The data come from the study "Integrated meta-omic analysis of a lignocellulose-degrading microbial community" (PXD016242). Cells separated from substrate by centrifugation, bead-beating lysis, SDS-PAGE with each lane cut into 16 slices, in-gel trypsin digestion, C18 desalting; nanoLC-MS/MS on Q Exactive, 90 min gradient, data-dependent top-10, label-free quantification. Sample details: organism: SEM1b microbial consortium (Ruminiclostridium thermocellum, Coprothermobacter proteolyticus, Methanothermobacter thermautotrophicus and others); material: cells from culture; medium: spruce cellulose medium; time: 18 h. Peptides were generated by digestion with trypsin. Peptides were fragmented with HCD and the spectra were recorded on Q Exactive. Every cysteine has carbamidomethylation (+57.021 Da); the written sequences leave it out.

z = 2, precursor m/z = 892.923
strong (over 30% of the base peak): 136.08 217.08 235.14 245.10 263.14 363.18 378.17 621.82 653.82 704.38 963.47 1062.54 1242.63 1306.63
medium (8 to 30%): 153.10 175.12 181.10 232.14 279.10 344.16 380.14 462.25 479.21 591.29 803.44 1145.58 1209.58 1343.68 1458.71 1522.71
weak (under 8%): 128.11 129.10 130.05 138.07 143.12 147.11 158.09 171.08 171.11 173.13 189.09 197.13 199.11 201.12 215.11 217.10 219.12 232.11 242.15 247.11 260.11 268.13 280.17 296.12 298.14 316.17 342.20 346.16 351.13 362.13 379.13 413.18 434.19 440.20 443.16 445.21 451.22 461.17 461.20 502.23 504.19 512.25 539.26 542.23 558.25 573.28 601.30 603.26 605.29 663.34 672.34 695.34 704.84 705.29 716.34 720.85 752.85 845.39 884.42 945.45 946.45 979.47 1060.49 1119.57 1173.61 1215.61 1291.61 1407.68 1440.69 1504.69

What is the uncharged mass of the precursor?
Result 1783.831 Da; calc: (m/z − 1.00728) × 2.

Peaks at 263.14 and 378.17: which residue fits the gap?
A gap of 115.03 fits aspartate (D), residue mass 115.03.

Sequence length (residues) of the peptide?
15 residues in total.

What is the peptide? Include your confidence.
  VYDTPM(ox)VCVLEVMGR 99%

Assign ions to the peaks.
y1+ (175.12), y2+ (232.14), y3+ (363.18), y4+ (462.25), y5+ (591.29), y6+ (704.38), y7+ (803.44), y8+ (963.47), y9+ (1062.54), y10+ (1209.58), y10++ (605.29), y11+ (1306.63), y11++ (653.82), y12+ (1407.68), y13+ (1522.71), b2+ (263.14), b3+ (378.17), b4+ (479.21), y1-NH3+ (158.09), y2-NH3+ (215.11), y3-NH3+ (346.16), y5-H2O+ (573.28), y8-H2O+ (945.45), y8-NH3+ (946.45), y10-CH4SO+ (1145.58), y11-CH4SO+ (1242.63), y11-CH4SO++ (621.82), y12-CH4SO+ (1343.68), y12-H2O++ (695.34), y13-CH4SO+ (1458.71), y13-H2O+ (1504.69), y13-H2O++ (752.85), b4-H2O+ (461.20), b5-H2O+ (558.25), b6-H2O+ (705.29), a2+ (235.14), a4+ (451.22), internal-TP-CO (171.11), internal-TP-H2O (181.10), internal-DT-CO (189.09), internal-TP (199.11), internal-DT (217.08), internal-PM(ox)-CO (217.10), internal-M(ox)V-CO (219.12), internal-VC-CO (232.11), internal-PM(ox) (245.10), internal-M(ox)V (247.11), internal-VC (260.11), internal-YD (279.10), internal-VLE (342.20), internal-PM(ox)V (344.16), internal-YDT-H2O (362.13), internal-YDT (380.14), internal-TPM(ox)V (445.21), internal-DTPM(ox) (461.17), internal-CVLE (502.23), internal-PM(ox)VC (504.19), internal-PM(ox)VCV (603.26), internal-PM(ox)VCVL (716.34), imm. Y (136.08)

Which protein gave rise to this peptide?
Pyrophosphate--fructose 6-phosphate 1-phosphotransferase (pfp, L7VQ55, Thermoclostridium stercorarium), residues 177 to 191.

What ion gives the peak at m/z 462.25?
Ion: y4+. m/z: 462.25. Corresponds to the last 4 residues (VMGR), charge 1+.